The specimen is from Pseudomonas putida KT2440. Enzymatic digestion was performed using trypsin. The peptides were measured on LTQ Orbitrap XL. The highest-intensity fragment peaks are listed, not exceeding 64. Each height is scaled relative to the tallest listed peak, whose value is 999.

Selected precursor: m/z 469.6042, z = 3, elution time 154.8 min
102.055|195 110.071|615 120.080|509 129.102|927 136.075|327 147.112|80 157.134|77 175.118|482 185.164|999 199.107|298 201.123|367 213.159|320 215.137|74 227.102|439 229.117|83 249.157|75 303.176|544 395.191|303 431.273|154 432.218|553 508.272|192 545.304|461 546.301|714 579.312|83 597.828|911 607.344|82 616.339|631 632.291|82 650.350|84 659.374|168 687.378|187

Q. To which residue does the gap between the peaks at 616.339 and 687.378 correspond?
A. The spacing of 71.039 matches alanine (A), whose residue mass is 71.037.

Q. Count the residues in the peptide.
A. 13 residues in total.

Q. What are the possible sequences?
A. VLPPAELAALEQR
How sure: 99%
Other contenders: none

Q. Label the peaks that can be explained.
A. 185.164 = a2, 597.828 = y11^2+, 616.339 = y5, 432.218 = y3, 303.176 = y2, 175.118 = y1, 545.304 = y4, 213.159 = b2, 395.191 = int PPAE, 102.055 = Imm-E, 508.272 = int PPAEL, 687.378 = y6, 579.312 = int PPAELA, 607.344 = b6